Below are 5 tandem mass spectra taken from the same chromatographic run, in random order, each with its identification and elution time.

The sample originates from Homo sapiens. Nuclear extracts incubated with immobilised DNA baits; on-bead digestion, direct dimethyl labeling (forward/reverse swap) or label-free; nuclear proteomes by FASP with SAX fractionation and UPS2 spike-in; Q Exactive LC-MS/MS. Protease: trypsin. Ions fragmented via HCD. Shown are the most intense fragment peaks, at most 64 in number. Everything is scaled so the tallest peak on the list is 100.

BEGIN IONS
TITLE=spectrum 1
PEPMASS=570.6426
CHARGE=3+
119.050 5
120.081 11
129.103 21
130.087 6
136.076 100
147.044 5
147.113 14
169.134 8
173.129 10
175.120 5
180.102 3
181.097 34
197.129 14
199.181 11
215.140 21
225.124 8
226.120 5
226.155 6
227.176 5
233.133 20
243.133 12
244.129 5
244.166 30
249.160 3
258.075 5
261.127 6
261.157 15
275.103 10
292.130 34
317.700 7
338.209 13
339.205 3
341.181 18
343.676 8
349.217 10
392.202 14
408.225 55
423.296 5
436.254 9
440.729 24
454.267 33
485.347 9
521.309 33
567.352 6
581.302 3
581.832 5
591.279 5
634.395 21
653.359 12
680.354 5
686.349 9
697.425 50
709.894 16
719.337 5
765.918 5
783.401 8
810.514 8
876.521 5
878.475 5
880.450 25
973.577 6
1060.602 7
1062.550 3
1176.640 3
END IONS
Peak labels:
129.103 → y1-H2O+
130.087 → y1-NH3+
136.076 → Imm-Y
147.113 → y1+
226.155 → y2-H2O+
244.166 → y2+
275.103 → b2-NH3+
292.130 → b2+
341.181 → internal PDK
349.217 → y6++
454.267 → internal LPDK
485.347 → y4+
653.359 → y12++
697.425 → y6+
709.894 → y13++
719.337 → b7-H2O+
810.514 → y7+
973.577 → y8+
1060.602 → y9+
Top hit: YQLGSTSYLPDKLPK
Conf.: confident
Other possibilities: none close
Elution time: 72.3 minutes

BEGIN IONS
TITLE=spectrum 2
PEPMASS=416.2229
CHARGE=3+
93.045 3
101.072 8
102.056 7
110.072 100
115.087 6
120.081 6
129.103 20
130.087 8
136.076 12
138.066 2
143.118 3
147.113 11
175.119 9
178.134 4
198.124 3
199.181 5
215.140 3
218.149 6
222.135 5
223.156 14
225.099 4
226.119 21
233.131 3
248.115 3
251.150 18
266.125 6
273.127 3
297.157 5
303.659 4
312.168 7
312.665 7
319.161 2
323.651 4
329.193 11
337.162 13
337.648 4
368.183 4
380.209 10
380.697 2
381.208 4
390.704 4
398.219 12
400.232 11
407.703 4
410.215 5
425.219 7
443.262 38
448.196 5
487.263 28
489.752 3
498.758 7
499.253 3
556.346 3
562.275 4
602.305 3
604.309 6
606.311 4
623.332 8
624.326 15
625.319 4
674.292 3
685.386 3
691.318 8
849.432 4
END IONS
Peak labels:
101.072 → Imm-Q
110.072 → Imm-H
120.081 → Imm-F
175.119 → y1+
198.124 → internal PQ-CO
223.156 → a2+
225.099 → internal HS
226.119 → internal PQ
251.150 → b2+
266.125 → internal QH
303.659 → b5-NH3++
312.168 → b5++
312.665 → y6++
329.193 → y3+
368.183 → y7-NH3++
380.209 → b3-H2O+
380.697 → b6++
398.219 → b3+
400.232 → y4+
410.215 → p-H2O+++
425.219 → y8++
487.263 → y5+
489.752 → y9-H2O++
498.758 → y9++
499.253 → b9-H2O++
606.311 → b5-NH3+
623.332 → b5+
624.326 → y6+
849.432 → y8+
Top hit: HLFPQHSAPGR
Conf.: fairly confident
Other possibilities: none close
Elution time: 23.4 minutes

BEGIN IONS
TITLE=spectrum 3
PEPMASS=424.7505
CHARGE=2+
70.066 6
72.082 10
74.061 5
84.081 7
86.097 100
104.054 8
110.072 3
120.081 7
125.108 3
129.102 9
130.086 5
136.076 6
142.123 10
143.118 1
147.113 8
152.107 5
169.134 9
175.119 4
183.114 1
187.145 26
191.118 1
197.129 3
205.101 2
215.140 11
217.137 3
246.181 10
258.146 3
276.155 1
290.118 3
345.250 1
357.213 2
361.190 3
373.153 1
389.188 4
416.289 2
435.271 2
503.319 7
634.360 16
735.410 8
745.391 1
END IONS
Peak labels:
72.082 → Imm-V
74.061 → Imm-T
84.081 → Imm-K-NH3
86.097 → Imm-L/I
104.054 → Imm-M
129.102 → y1-H2O+
130.086 → y1-NH3+
147.113 → y1+
187.145 → a2+
197.129 → b2-H2O+
215.140 → b2+
246.181 → y2+
258.146 → internal SAV
290.118 → internal MSA
345.250 → y3+
357.213 → internal SAVV
389.188 → internal MSAV
416.289 → y4+
503.319 → y5+
634.360 → y6+
735.410 → y7+
Top hit: LTMSAVVK
Conf.: confident
Other possibilities: none close
Elution time: 45.6 minutes

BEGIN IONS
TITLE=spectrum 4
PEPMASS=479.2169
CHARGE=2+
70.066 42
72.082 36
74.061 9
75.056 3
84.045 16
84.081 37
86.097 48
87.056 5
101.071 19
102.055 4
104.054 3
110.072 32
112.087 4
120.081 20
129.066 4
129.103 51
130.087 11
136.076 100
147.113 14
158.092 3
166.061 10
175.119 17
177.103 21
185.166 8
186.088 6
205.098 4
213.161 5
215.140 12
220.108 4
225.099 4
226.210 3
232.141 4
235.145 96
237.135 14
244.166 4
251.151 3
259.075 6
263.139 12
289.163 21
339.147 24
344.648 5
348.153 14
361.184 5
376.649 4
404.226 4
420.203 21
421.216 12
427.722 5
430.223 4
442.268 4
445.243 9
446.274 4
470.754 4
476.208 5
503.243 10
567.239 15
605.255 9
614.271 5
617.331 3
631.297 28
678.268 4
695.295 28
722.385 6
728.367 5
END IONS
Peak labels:
72.082 → Imm-V
84.045 → Imm-Q-NH3
101.071 → Imm-Q
104.054 → Imm-M
112.087 → Imm-R-NH3
136.076 → Imm-Y
158.092 → y1-NH3+
175.119 → y1+
232.141 → y2+
235.145 → a2+
263.139 → b2+
289.163 → y3+
348.153 → y6++
420.203 → y4+
503.243 → y5-CH4SO+
567.239 → y5+
631.297 → y6-CH4SO+
678.268 → y6-NH3+
695.295 → y6+
Top hit: YVQM[+15.9949]MGGR
Conf.: confident
Other possibilities: none close
Elution time: 18.4 minutes

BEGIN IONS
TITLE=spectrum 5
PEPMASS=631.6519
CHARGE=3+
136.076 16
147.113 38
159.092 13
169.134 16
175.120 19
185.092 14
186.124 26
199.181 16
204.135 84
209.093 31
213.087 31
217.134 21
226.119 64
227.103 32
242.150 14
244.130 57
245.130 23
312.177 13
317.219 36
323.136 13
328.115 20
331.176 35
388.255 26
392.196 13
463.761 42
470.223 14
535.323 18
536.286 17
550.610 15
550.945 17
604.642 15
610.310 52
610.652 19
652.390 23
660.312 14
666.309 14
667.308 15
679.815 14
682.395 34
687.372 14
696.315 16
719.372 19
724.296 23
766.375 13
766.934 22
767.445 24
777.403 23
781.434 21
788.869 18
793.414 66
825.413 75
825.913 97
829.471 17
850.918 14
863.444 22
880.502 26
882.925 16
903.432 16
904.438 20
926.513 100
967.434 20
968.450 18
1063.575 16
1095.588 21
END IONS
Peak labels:
147.113 → y1+
185.092 → internal DP-CO
186.124 → y2-H2O+
204.135 → y2+
213.087 → internal DP
217.134 → internal PF-CO
226.119 → b2-H2O+
227.103 → b2-NH3+
242.150 → internal ALG
244.130 → b2+
245.130 → internal PF
317.219 → y3+
328.115 → internal DPD
388.255 → y4+
392.196 → internal PFF
463.761 → y8++
535.323 → y5+
550.610 → y14+++
550.945 → y14+++ M+1
666.309 → b6-NH3+
679.815 → b11++
682.395 → y6+
687.372 → y12-CH4SO++
719.372 → y12++
766.375 → b7-CH4SO+
788.869 → b13++
793.414 → y14-CH4SO++
825.413 → y14++
825.913 → y14++ M+1
882.925 → y15++
903.432 → b8-CH4SO+
926.513 → y8+
967.434 → b8+
1063.575 → y9+
Top hit: KDPDINM[+15.9949]HPFFFALGK
Conf.: confident
Other possibilities: none close
Probable second peptide in the scan: QTQPVLQSQVENLLHR, 3+, precursor 630.68. Ions: y1+ 175.120, y2+ 312.177, y5+ 652.390, y6+ 781.434, y7+ 880.502, y9+ 1095.588
Elution time: 86.1 minutes